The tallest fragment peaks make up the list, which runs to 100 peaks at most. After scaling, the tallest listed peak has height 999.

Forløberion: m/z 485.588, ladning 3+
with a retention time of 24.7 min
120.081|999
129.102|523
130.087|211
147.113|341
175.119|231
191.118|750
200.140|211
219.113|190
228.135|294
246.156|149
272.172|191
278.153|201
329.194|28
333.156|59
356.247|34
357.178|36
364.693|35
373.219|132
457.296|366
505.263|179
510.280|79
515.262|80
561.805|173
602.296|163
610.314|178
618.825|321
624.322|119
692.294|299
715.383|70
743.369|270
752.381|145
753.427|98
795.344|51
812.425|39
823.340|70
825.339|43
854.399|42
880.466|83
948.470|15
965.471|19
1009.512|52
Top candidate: AFNLEKQNHTPR (0.99)
Modified residues: none
Theoretical neutral mass: 1453.7426 Da
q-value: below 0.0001
Protein match: Non-POU domain-containing octamer-binding protein (Nono, Q99K48)
Protein's organism: Mus musculus
Stretches of unproven order: A1-F2, E5-K6
Fragment ions: y1 175.119; y2 272.172; y3 373.219; y4 510.280; y5 624.322; y6 752.381; y8 1009.512; y8²⁺ 505.263; y9²⁺ 561.805; y10²⁺ 618.825; b2 219.113; b3 333.156; y10-NH3²⁺ 610.314; a2 191.118; int(NL-CO) 200.140; int(NL) 228.135; int(NLE) 357.178; imm. F 120.081

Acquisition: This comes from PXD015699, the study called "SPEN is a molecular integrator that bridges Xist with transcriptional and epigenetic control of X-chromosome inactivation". Material from Mus musculus was analysed. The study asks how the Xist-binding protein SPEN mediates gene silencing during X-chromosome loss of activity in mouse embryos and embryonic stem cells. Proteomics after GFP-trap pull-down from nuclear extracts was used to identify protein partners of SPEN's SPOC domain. enzyme=trypsin. Instrument: Q Exactive HF-X, HCD.